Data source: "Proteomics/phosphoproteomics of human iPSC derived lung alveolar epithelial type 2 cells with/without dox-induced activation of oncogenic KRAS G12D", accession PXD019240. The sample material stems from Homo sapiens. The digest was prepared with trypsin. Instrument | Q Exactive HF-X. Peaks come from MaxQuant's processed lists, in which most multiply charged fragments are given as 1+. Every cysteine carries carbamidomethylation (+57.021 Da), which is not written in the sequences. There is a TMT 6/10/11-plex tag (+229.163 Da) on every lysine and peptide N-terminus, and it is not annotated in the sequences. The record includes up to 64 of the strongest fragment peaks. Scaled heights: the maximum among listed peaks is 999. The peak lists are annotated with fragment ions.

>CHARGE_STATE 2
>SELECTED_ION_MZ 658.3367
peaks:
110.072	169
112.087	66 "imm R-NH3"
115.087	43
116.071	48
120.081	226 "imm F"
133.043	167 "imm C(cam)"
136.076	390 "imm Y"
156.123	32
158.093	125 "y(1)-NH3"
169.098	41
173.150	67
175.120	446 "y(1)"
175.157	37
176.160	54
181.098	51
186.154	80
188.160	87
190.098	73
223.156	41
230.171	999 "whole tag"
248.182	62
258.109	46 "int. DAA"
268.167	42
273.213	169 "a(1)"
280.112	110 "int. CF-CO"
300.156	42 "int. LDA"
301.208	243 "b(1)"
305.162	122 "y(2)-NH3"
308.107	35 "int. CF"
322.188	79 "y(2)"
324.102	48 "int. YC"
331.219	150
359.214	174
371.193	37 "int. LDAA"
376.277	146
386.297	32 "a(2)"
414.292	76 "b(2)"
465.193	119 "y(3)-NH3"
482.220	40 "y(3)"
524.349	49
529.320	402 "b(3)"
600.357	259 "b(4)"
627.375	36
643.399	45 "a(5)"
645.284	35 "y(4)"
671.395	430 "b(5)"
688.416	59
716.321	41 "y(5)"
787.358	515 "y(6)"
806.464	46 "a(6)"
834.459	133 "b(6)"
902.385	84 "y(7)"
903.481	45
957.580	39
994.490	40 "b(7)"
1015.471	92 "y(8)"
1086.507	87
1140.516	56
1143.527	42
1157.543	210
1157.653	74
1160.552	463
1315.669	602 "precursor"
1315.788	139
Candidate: ALDAAYCFR
Reliability: 99%
Other contenders: nothing close
Calculated monoisotopic mass: 1314.6593 Da
Mass error: -0.4 ppm
Share of listed intensity explained: 70%
Backbone bonds with an ion: 8 of 8
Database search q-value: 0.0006
Protein match: Transforming growth factor beta-2 proprotein (TGFB2, P61812)
Species: Homo sapiens